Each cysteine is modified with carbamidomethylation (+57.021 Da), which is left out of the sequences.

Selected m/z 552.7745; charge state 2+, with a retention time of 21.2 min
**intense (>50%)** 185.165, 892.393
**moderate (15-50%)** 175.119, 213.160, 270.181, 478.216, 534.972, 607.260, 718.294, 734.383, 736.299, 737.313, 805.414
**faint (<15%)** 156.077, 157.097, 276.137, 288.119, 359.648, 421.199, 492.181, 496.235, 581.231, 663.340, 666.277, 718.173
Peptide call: LVGVEEGGHAH
Chance of being right: 99%
Theoretical neutral mass: 1103.5360 Da; Cleavages seen: 8 of 10; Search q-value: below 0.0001; Organism: Aquifex aeolicus
Fragment matches:
156.077 y1
421.199 y4
478.216 y5
607.260 y6
736.299 y7
892.393 y9
496.235 y10²⁺
213.160 b2
270.181 b3
718.294 y7-H2O
359.648 y7-H2O²⁺
185.165 a2
157.097 int(VG)

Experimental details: The biological material was derived from Aquifex aeolicus. Experimental condition: strain: VF5; material: cells; medium: SME mineral medium with thiosulfate under H2/CO2; time: late exponential phase; extract: total protein extract (5% SDS), S-Trap digestion. The protease used was trypsin. Data were collected with HCD fragmentation on Q Exactive.